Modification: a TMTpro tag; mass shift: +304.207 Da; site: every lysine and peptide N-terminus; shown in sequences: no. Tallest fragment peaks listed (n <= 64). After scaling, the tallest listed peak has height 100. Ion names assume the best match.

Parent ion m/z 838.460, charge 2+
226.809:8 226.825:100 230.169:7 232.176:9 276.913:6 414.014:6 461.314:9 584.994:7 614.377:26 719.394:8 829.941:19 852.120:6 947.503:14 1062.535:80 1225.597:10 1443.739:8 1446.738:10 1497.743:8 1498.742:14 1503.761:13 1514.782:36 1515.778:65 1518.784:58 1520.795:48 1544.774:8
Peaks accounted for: b6 (1062.535), y2 (614.377), precursor-NH3++ (829.941), b5 (947.503), b7 (1225.597), b1 (461.314), b3 (719.394)
Possible identities:
#1 REEVEDYK, 95%
PTMs: only the fixed ones
Formula: C61[13C]14H120N14[15N]4O24
Share of listed intensity explained: 28%
Bond coverage: 5 of 7
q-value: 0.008
Source protein: Peptide chain release factor 3 (prfC, Q6ML87)
Neutral mass: 1674.905 Da

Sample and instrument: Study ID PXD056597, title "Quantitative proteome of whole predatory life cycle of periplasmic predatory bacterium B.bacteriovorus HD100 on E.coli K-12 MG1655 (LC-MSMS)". Derived from Bdellovibrio bacteriovorus HD100. The sample: strain: HD100 and K-12 MG1655; material: cell pellet; genotype: wild type; medium: Ca/HEPES buffer. The protease used was trypsin. Mass spectrometer: Orbitrap Fusion Lumos.